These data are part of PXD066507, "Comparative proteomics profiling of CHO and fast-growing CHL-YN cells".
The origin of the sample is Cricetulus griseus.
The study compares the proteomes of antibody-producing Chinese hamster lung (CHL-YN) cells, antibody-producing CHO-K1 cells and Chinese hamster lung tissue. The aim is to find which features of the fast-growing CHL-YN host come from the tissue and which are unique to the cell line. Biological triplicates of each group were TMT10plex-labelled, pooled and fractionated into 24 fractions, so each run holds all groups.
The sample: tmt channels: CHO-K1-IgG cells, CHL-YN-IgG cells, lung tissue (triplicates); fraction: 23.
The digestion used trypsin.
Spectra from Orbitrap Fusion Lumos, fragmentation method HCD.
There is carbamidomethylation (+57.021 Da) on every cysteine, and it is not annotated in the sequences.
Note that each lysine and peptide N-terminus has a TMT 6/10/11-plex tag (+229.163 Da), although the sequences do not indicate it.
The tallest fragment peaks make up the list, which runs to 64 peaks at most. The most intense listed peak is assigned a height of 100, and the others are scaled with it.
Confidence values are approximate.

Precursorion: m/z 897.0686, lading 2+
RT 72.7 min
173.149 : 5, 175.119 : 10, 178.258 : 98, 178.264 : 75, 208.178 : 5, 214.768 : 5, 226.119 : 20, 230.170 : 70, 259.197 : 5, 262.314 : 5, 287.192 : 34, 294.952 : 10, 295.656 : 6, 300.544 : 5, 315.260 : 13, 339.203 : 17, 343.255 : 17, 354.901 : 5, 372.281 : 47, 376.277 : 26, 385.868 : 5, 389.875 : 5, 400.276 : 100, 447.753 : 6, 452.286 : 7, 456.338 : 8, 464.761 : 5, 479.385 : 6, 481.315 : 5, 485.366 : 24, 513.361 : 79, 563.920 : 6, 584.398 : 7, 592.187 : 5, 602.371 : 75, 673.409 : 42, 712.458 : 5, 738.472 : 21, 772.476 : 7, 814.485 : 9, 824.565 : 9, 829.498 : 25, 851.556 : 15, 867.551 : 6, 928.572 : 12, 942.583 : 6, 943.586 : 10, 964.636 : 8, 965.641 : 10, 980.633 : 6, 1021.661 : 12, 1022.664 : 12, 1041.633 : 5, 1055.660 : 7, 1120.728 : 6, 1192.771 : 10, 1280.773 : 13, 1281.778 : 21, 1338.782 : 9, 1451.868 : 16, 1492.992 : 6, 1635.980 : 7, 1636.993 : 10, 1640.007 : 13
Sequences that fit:
#1 GLIPQLIGVAPEK: fair
#2 GLLPQLLGVAPEK: speculative
These differ only by I and L, which have the same mass.
Fragment ions (best match): 376.277 y1; 602.371 y3; 673.409 y4; 772.476 y5; 829.498 y6; 942.583 y7; 1055.660 y8; 1280.773 y10; 287.192 b1; 400.276 b2; 513.361 b3; 738.472 b5; 851.556 b6; 964.636 b7; 1021.661 b8; 1120.728 b9; 259.197 a1; 372.281 a2; 485.366 a3; 226.119 int(PQ); 339.203 int(IPQ); 452.286 int(LIPQ); 230.170 cleaved tag; 1022.664 b8 iso1